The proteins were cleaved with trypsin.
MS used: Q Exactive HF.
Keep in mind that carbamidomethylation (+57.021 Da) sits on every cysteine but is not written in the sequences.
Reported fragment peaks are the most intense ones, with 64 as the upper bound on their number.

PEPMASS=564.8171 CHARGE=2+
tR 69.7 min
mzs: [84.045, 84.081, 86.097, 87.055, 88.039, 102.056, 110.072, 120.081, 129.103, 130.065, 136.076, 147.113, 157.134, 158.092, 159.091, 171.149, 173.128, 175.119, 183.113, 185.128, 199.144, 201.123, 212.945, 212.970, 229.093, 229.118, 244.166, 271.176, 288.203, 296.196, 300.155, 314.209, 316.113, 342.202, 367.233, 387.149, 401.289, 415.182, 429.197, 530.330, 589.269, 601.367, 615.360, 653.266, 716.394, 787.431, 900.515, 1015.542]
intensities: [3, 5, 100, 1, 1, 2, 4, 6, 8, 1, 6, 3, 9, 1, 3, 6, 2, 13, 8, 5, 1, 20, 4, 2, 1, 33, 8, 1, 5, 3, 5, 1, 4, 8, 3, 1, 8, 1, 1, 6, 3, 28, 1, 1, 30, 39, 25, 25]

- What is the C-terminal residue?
  It is arginine (R).

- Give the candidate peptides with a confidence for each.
  IDLADAEIIR, almost certain, 99%

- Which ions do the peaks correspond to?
  y1 = 175.119; y2 = 288.203; y3 = 401.289; y4 = 530.330; y5 = 601.367; y6 = 716.394; y7 = 787.431; y8 = 900.515; y9 = 1015.542; b2 = 229.118; b3 = 342.202; y1-NH3 = 158.092; y2-NH3 = 271.176; a2 = 201.123; a3 = 314.209; int(LA-CO) = 157.134; int(LA) = 185.128; int(DLA) = 300.155; int(DAE) = 316.113; int(ADAE) = 387.149; int(DLAD) = 415.182; int(DAEI) = 429.197; immonium E-H2O = 84.045; immonium L/I = 86.097; immonium D = 88.039; immonium E = 102.056

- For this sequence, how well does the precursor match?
  The m/z should be 564.8166 in theory, so the error is +0.9 ppm.

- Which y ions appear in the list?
  y1, y2, y3, y4, y5, y6, y7, y8 and y9.